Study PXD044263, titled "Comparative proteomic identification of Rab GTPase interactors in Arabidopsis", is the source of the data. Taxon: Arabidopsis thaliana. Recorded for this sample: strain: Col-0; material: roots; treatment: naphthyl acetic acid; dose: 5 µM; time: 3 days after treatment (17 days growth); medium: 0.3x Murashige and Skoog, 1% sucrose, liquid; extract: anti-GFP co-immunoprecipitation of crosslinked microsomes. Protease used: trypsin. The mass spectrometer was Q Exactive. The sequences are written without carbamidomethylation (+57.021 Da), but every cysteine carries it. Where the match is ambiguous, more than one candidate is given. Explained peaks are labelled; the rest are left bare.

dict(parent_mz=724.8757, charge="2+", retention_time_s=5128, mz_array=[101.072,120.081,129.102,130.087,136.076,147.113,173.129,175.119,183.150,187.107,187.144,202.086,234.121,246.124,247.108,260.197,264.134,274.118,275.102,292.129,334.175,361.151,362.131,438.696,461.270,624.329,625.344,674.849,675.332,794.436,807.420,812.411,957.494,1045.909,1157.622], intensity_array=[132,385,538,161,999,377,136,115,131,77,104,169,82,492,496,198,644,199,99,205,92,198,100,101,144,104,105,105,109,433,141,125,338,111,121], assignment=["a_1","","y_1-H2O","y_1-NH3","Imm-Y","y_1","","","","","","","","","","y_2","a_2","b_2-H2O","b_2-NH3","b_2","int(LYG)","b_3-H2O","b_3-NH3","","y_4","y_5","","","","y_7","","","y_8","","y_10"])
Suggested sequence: QYSLYGLYSNLK
Confidence in the match: 0.99
Not ruled out: none
PTMs: none; Formula: C68H101N15O20; Backbone bonds with an ion: 7 of 11; Order taken from the database: Q1-Y2, S3-L4, G6-L7, S9-N10